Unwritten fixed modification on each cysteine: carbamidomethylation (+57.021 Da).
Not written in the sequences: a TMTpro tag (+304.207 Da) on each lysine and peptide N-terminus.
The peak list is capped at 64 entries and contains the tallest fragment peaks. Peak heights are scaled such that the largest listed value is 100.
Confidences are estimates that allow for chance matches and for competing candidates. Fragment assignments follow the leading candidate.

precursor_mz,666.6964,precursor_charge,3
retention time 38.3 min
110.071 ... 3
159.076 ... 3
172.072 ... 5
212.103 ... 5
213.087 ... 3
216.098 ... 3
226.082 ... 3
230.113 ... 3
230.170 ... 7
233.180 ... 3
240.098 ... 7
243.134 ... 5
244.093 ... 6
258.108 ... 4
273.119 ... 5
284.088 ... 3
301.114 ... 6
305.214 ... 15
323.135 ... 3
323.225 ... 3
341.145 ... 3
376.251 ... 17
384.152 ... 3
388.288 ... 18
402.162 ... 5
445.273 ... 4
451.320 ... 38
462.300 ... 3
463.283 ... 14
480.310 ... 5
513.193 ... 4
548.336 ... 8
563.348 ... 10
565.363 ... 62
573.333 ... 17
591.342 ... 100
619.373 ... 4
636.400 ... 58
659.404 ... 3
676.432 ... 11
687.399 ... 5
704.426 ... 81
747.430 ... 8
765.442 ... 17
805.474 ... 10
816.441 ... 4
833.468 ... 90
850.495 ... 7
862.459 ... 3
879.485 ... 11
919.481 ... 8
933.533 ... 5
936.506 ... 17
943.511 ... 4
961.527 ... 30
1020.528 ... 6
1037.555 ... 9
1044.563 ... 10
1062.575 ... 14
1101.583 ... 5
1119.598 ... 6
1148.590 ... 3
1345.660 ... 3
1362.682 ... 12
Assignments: [(451.320, "y(1)"), (565.363, "y(2)"), (636.400, "y(3)"), (765.442, "y(4)"), (879.485, "y(5)"), (936.506, "y(6)"), (1037.555, "y(7)"), (376.251, "b(1)"), (463.283, "b(2)"), (591.342, "b(3)"), (704.426, "b(4)"), (833.468, "b(5)"), (961.527, "b(6)"), (1062.575, "b(7)"), (1119.598, "b(8)"), (1362.682, "b(10)"), (548.336, "y(2)-NH3"), (619.373, "y(3)-NH3"), (747.430, "y(4)-H2O"), (862.459, "y(5)-NH3"), (919.481, "y(6)-NH3"), (1020.528, "y(7)-NH3"), (1148.590, "y(8)-NH3"), (445.273, "b(2)-H2O"), (573.333, "b(3)-H2O"), (687.399, "b(4)-NH3"), (816.441, "b(5)-NH3"), (943.511, "b(6)-H2O"), (1044.563, "b(7)-H2O"), (1101.583, "b(8)-H2O"), (1345.660, "b(10)-NH3"), (563.348, "a(3)"), (676.432, "a(4)"), (805.474, "a(5)"), (933.533, "a(6)"), (159.076, "int TG"), (172.072, "int GN"), (212.103, "int QT-H2O"), (216.098, "int SQ"), (226.082, "int NE-H2O"), (230.113, "int QT"), (240.098, "int EQ-H2O"), (243.134, "int LE"), (244.093, "int NE"), (258.108, "int EQ"), (273.119, "int TGN"), (301.114, "int GNE"), (402.162, "int TGNE"), (305.214, "tag ion")]
Top hit: ASQLEQTGNEANK - very strong
Modifications: only the fixed ones | Error: -0.1 ppm | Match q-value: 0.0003 | Observed mass: 1997.067 Da | Residues whose order the peaks leave open: none

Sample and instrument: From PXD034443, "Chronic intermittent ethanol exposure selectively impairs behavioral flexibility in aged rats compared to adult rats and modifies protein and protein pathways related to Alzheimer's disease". Species sampled: Rattus norvegicus. Sample conditions: material: hippocampus; time: young adult (8 weeks old at start); tmt mix: ethanol gavage and water gavage rats; fraction: 18. Proteins were digested with trypsin. The instrument used was Q Exactive HF.